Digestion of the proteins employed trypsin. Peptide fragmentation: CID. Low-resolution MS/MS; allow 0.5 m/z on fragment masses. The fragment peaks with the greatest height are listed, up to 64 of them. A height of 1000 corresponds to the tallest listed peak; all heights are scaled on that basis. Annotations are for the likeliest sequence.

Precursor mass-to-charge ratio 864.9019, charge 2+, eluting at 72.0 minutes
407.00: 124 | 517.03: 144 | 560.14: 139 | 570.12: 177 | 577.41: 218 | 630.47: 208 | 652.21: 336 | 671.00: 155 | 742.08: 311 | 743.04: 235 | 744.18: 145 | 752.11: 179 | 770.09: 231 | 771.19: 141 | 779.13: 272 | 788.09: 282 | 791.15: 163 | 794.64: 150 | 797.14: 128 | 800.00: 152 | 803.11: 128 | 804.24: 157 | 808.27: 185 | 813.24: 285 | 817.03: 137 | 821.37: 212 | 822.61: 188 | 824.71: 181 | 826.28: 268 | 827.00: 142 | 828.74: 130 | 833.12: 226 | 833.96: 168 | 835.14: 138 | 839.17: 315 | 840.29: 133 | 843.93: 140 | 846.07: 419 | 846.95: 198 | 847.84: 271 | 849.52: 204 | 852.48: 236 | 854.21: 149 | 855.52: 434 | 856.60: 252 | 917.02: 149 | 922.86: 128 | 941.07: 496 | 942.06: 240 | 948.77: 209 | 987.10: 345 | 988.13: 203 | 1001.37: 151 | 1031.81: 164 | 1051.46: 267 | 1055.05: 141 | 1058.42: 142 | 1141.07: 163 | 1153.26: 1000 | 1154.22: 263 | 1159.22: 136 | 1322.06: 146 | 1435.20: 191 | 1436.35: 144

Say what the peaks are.
407.00 y3; 570.12 y4; 742.08 y6; 813.24 y7; 941.07 y8; 808.27 y14++; 788.09 b7; 987.10 b9; 1159.22 b11; 1435.20 b13; 770.09 b7-H2O; 855.52 p-H2O++; 771.19 b7-H2O M+1; 942.06 y8 M+1; 988.13 b9 M+1; 1436.35 b13 M+1

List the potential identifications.
[Acetyl]-AISSEEEQAGDYLFK
Confidence in the match: near certain, 99%

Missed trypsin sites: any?
Count: 0.

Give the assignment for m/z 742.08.
Peak at m/z 742.08, assigned y6: the last 6 residues (GDYLFK), charge 1+.

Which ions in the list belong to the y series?
y3, y4, y6, y7, y8 and y14.